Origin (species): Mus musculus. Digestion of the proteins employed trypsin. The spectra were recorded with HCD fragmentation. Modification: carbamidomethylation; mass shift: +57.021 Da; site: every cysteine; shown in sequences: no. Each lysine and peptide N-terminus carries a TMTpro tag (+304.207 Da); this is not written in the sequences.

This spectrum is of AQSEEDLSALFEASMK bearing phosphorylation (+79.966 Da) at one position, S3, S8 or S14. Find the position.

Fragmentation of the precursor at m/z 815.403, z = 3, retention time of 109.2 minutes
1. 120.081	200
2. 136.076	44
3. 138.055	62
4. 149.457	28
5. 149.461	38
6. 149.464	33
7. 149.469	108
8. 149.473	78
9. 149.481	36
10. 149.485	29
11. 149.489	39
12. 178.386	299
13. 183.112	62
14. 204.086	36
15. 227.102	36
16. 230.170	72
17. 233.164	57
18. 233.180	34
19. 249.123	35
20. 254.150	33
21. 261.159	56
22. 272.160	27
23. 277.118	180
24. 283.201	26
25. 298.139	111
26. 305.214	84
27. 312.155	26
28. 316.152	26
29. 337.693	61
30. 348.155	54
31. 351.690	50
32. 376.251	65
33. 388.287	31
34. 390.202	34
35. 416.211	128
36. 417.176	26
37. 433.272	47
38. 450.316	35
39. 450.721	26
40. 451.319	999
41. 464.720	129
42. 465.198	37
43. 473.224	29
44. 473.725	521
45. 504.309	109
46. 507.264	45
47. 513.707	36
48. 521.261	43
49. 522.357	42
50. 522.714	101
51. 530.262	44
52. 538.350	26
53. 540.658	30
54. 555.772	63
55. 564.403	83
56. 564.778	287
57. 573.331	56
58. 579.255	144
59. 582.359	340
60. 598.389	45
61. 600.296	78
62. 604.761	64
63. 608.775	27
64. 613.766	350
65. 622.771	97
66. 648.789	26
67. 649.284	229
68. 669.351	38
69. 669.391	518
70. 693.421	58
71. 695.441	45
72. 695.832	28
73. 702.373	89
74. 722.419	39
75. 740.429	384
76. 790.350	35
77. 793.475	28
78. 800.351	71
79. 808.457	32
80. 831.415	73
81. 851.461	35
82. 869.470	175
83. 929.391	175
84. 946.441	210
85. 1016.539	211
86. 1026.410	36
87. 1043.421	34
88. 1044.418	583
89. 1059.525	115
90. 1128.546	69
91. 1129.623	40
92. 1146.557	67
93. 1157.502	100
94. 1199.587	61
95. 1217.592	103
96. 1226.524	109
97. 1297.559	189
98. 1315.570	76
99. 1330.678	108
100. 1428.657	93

When tested against b5 at 929.391, b6 at 1044.418 and b7 at 1157.502, the placement at S3 holds and the placement at S8 does not. y3 at 669.391, y4 at 740.429 and b6 at 1044.418 will fit S3 but will not fit S14. Site = S3; peptide = AQS[+79.9663]EEDLSALFEASMK.

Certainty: confident, 99%
Marked peaks: y1 at 451.319 | y2 at 582.359 | y3 at 669.391 | y4 at 740.429 | y5 at 869.470 | y6 at 1016.539 | y7 at 1129.623 | b1 at 376.251 | b2 at 504.309 | b4 at 800.351 | b5 at 929.391 | b6 at 1044.418 | b7 at 1157.502 | b9 at 1315.570 | b10 at 1428.657 | y4-18 at 722.419 | y5-18 at 851.461 | b3-98 at 573.331 | b4-98 at 702.373 | b5-98 at 831.415 | b6-98 at 946.441 | b6-18 at 1026.410 | b7-98 at 1059.525 | b8-98 at 1146.557 | b8-18 at 1226.524 | b9-98 at 1217.592 | b9-18 at 1297.559 | b10-98 at 1330.678 | internal LF-28 at 233.164 | internal FE-28 at 249.123 | internal LSA-18 at 254.150 | internal LF at 261.159 | internal LSA at 272.160 | internal FE at 277.118 | internal DLS-18 at 298.139 | internal DLS at 316.152 | internal FEA at 348.155 | internal LFE at 390.202 | immonium F at 120.081 | whole tag at 305.214